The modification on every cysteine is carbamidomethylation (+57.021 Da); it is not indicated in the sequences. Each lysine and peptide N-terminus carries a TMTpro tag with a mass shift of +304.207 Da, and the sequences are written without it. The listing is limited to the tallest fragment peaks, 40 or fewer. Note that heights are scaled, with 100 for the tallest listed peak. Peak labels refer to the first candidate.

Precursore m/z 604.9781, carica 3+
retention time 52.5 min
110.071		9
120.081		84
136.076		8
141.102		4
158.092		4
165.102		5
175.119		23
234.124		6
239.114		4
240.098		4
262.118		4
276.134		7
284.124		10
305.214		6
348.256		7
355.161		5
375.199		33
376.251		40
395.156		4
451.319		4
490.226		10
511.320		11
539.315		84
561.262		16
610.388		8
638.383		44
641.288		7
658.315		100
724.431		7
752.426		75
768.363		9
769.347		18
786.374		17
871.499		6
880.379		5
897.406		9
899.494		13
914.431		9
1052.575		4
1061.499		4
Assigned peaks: y_1 +R 175.119, y_3 +AE 375.199, y_4 +D 490.226, y_5 +A 561.262, y_6 +P 658.315, y_7 +Q 786.374, y_8 +Q 914.431, y_9 +F 1061.499, b_1 +A 376.251, b_2 +Y 539.315, b_3 +V 638.383, b_4 +N 752.426, b_5 +F 899.494, y_1-NH3 158.092, y_6-NH3 641.288, y_7-H2O 768.363, y_7-NH3 769.347, y_8-NH3 897.406, a_1 348.256, a_2 511.320, a_3 610.388, a_4 724.431, a_5 871.499, int(NF-CO) 234.124, int(NF) 262.118, int(FQ) 276.134, int(PAD) 284.124, int(PADA) 355.161, imm(F) 120.081, imm(Y) 136.076, whole tag 305.214
Candidate peptides:
1. AYVNFQQPADAER: secure, 99%
Modified residues: only the fixed ones
Molecular formula: C74[13C]7H122N20[15N]2O25
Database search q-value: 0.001
Observed mass: 1811.912 Da
Residues the ladder does not order: A11-E12

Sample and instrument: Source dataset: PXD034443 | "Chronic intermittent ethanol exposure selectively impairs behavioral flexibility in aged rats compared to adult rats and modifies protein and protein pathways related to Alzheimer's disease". Organism(s): Rattus norvegicus. Experimental condition: material: hippocampus; time: aged (70 weeks old at start); tmt mix: ethanol gavage and water gavage rats; fraction: 23. Protein cleavage by trypsin. Acquisition instrument: Q Exactive HF.